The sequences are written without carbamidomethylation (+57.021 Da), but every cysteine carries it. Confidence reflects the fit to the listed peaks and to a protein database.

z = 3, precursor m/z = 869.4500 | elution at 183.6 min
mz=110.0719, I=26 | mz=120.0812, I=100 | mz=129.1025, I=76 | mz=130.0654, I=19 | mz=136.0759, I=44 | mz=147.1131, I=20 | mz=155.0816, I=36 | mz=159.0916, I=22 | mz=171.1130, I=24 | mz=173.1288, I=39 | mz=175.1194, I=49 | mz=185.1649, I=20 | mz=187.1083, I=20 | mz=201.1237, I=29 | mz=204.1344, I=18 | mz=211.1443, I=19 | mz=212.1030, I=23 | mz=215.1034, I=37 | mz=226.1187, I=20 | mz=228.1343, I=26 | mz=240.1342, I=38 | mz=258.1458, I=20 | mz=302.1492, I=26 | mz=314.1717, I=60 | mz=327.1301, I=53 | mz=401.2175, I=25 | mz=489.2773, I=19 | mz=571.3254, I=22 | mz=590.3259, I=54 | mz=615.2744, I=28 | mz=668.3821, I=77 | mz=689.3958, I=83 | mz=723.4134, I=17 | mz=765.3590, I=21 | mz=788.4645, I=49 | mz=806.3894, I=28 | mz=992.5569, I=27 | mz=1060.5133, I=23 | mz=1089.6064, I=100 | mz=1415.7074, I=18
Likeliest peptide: VDVIFCDKTIPNDPGFVVTLSNR
Confidence: 90%
Runners-up: none
Molecular formula: C116H184N30O36S
Mass error: +2.7 ppm
Matched intensity: 60%
Observed mass: 2605.328 Da
Residues whose order the peaks leave open: V1-D2, I4-D13, G15-F16, L20-N22
Marked peaks:
imm. F: 120.0812
internal-PG: 155.0816
internal-VT-CO: 173.1288
y(1): 175.1194
a(2): 187.1083
internal-VT: 201.1237
internal-IP: 211.1443
internal-PN: 212.1030
b(2): 215.1034
internal-PGF: 302.1492
b(3): 314.1717
internal-PND: 327.1301
internal-PGFV: 401.2175
y(4): 489.2773
y(5): 590.3259
y(6): 689.3958
y(7): 788.4645
y(9): 992.5569
b(9)-H2O: 1060.5133
y(10): 1089.6064

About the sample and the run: Sample organism: Homo sapiens. The sample: material: peripheral blood mononuclear cells; treatment: inflammatory stimulation; extract: nuclear proteins; method: Q Exactive LC-MS/MS. Proteolysis: trypsin. Fragmented by HCD.